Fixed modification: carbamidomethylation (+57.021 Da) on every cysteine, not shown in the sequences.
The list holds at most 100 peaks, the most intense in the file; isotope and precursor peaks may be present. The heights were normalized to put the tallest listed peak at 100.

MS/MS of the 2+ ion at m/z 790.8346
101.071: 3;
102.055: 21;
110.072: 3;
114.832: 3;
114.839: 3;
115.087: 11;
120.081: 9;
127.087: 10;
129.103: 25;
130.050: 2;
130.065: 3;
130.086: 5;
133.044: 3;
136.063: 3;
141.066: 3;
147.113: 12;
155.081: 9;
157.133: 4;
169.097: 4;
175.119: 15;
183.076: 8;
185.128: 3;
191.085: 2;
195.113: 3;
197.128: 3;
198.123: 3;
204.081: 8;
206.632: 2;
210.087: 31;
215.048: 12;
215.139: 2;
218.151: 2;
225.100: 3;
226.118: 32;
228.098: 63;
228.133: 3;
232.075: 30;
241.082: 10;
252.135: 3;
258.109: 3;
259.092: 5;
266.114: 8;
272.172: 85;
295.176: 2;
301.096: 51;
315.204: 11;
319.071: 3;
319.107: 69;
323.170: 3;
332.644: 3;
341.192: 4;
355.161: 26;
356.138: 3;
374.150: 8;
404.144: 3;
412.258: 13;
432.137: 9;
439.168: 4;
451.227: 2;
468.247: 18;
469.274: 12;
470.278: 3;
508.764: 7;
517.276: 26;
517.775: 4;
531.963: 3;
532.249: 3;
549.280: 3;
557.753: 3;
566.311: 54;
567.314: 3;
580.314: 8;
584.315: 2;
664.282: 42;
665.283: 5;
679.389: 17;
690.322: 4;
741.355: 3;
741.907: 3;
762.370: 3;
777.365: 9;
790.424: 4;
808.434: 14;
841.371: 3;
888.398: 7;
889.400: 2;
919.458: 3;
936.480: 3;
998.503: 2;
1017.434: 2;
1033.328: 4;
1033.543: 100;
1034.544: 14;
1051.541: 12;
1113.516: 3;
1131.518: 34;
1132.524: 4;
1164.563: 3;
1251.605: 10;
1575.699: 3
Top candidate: ACSMPQELPQS(ph)PR, 99%
Calculated monoisotopic mass: 1579.6524 Da; Precursor mass error: +1.4 ppm; Share of listed intensity explained: 59%; Backbone bonds with an ion: 8 of 12; Protein match: Ubiquitin carboxyl-terminal hydrolase MINDY-1 (MINDY1, Q8N5J2); Location: 93-105; Stretches of unproven order: A1-C2, P5-E7, P9-Q10
Assignments: Q immonium 101.071, E immonium 102.055, C(cam) immonium 133.044, y_1 175.119, int. PQ-CO 198.123, a_2 204.081, int. PQ 226.118, b_2 232.075, int. QE 258.109, y_2 272.172, b_3-H2O 301.096, b_3 319.107, y_3-H3PO4 341.192, int. PQE 355.161, b_4-H2O 432.137, y_3 439.168, int. PQEL 468.247, y_9-H3PO4^2 517.276, y_9-H3PO4^2 13C 517.775, y_9-NH3^2 557.753, y_5 664.282, y_5 13C 665.283, y_6-H3PO4 679.389, y_6 777.365, y_7-H3PO4 808.434, y_7-H2O 888.398, y_7-H2O 13C 889.400, y_8-NH3 1017.434, y_9-H3PO4 1033.543, y_9-H3PO4 13C 1034.544, y_9-H2O 1113.516, y_9 1131.518, y_9 13C 1132.524, y_11-H3PO4 1251.605

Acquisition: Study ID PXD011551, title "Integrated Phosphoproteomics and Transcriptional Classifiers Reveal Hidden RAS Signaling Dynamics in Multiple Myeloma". The sample was sourced from Homo sapiens. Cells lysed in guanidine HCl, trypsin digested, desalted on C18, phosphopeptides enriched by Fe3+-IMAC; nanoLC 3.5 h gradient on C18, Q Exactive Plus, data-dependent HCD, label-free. Conditions of this sample: health: multiple myeloma; strain: AMO-1; extract: phosphopeptide enrichment (Fe3+-IMAC). The peptides result from digestion with trypsin. Instrument used: Q Exactive Plus. Fragmentation used: HCD.